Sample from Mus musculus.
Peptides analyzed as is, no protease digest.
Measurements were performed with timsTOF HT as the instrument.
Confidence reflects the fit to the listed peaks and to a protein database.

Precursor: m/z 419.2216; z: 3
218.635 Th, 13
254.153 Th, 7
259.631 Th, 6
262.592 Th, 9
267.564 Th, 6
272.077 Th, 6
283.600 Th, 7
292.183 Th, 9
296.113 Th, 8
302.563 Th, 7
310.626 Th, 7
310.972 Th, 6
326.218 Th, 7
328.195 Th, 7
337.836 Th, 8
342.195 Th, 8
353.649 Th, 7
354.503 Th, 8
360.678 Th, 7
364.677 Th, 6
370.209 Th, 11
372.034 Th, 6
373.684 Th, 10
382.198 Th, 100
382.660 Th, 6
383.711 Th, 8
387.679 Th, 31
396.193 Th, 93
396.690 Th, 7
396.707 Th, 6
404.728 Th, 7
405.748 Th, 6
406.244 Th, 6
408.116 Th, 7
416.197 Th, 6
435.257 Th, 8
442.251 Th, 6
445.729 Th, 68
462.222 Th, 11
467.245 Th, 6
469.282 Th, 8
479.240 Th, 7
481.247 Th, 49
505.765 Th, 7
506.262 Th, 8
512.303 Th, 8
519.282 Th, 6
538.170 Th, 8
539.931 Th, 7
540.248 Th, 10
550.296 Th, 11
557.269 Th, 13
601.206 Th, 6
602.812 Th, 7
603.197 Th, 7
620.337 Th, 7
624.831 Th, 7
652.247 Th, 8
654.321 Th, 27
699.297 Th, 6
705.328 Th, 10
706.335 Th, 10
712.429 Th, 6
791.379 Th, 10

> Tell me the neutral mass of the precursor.
With 1.00728 as the proton mass, (m/z − 1.00728) × 3 = 1254.643 Da.

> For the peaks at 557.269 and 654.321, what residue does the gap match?
The gap equals 97.052 and corresponds to proline (P), which has a residue mass of 97.053.

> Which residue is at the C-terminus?
Y, tyrosine.

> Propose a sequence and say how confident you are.
KQADNPHVALY (0.95)

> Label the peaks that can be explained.
396.193 [b7^2], 445.729 [b8^2], 481.247 [b9^2], 387.679 [b7-NH3^2], 654.321 [b6], 557.269 [b5], 791.379 [b7], 540.248 [b5-NH3], 328.195 [b3]

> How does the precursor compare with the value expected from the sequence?
Since the calculated m/z is 419.2192, the error works out to +5.8 ppm.